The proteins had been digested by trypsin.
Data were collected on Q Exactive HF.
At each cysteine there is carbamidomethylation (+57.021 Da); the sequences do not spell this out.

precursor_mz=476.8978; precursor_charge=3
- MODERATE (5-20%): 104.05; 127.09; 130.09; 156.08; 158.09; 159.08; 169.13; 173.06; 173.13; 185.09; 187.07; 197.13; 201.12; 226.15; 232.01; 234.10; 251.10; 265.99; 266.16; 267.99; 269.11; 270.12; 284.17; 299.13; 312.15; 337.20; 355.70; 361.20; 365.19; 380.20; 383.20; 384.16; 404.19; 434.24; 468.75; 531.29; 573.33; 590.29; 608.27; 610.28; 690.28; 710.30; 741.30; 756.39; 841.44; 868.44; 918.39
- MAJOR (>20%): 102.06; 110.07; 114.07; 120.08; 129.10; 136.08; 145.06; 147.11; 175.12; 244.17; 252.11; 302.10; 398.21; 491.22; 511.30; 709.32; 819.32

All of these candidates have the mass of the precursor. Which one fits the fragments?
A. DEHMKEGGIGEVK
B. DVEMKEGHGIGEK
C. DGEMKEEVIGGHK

Pick C, DGEMKEEVIGGHK.

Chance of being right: 99%
Annotation:
E immonium: 102.06
M immonium: 104.05
H immonium: 110.07
y1-H2O: 129.10
y1-NH3: 130.09
a2: 145.06
y1: 147.11
b2: 173.06
GGH internal: 252.11
y2-H2O: 266.16
y2: 284.17
b3: 302.10
IGGH internal: 365.19
y4-H2O: 380.20
y4: 398.21
y5: 511.30
b6: 690.28
b7: 819.32
y8: 868.44
b8: 918.39